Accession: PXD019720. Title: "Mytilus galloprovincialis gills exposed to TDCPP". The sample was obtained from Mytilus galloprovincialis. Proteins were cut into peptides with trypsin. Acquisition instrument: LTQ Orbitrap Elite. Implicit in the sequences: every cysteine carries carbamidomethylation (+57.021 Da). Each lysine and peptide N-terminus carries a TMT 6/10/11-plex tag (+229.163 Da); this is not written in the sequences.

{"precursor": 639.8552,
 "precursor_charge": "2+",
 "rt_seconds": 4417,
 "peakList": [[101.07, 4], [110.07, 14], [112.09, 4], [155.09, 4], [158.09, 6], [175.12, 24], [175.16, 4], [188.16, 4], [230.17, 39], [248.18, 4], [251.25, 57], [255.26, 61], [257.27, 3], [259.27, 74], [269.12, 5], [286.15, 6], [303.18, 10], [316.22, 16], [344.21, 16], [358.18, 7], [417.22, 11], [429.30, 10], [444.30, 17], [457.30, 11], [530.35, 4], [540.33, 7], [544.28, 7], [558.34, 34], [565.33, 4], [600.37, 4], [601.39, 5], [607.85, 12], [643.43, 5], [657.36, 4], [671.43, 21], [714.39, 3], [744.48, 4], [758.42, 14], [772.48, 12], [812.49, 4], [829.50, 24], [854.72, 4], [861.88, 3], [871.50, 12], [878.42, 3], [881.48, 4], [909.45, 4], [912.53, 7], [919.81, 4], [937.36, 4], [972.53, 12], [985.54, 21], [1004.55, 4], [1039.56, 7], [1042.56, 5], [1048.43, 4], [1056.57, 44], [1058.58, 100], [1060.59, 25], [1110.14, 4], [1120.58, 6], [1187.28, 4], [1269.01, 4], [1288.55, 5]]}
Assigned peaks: y(1) +R 175.12; y(2) +Q 303.18; b(1) +N 344.21; b(2) +L 457.30; b(3) +T 558.34; b(4) +L 671.43; b(5) +T 772.48; b(6) +G 829.50; y(1)-NH3 158.09; y(2)-NH3 286.15; y(5)-CH4SO 544.28; y(7)-CH4SO 758.42; y(8)-CH4SO 871.50; b(3)-H2O 540.33; b(7)-CH4SO 912.53; a(1) 316.22; a(2) 429.30; a(3) 530.35; a(4) 643.43; a(5) 744.48; precursor-CH4SO^2 607.85; imm Q 101.07; imm R-NH3 112.09; tag ion 230.17
Likeliest peptide: NLTLTGM(ox)QR
Estimated confidence: secure
Theoretical neutral mass: 1277.6965 Da; Backbone bonds with an ion: 8 of 8; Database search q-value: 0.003; Protein's organism: Mytilus galloprovincialis; Neutral mass: 1277.696 Da